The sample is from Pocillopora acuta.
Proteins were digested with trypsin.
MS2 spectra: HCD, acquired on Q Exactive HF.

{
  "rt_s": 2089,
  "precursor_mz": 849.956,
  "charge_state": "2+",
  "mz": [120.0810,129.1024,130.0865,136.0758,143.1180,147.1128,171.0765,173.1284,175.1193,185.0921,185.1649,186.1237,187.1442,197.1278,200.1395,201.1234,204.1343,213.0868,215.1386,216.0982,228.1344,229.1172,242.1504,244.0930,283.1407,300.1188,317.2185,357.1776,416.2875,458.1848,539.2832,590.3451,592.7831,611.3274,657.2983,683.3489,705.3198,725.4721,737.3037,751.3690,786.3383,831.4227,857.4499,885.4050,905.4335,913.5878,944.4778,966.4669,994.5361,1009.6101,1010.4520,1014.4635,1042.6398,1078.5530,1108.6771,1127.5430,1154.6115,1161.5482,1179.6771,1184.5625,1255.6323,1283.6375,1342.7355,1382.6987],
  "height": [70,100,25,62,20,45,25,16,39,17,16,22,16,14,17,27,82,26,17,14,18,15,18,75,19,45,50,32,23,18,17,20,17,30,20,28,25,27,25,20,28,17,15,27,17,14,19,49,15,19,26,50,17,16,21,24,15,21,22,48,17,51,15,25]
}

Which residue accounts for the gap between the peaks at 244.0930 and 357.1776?
gap=113.0846; residue=leucine or isoleucine (L/I); residue mass=113.0841

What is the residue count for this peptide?
15 amino acid residues.

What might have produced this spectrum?
DQIYHEVELGVVIGK
Conf.: confident

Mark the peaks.
129.1024 y1-H2O+
130.0865 y1-NH3+
136.0758 Imm-Y
147.1128 y1+
186.1237 y2-H2O+
201.1234 internal-EV-CO
204.1343 y2+
216.0982 a2+
229.1172 internal-EV
242.1504 internal-QI
244.0930 b2+
317.2185 y3+
357.1776 b3+
416.2875 y4+
590.3451 y11++
592.7831 b10++
657.2983 b5+
786.3383 b6+
885.4050 b7+
1014.4635 b8+
1127.5430 b9+
1179.6771 y11+
1184.5625 b10+
1255.6323 a11+
1283.6375 b11+
1342.7355 y12+
1382.6987 b12+

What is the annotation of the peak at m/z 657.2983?
m/z 657.2983 represents b5+, namely the first 5 residues (DQIYH), charge 1+.

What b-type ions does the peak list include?
b2, b3, b5, b6, b7, b8, b9, b10, b11 and b12.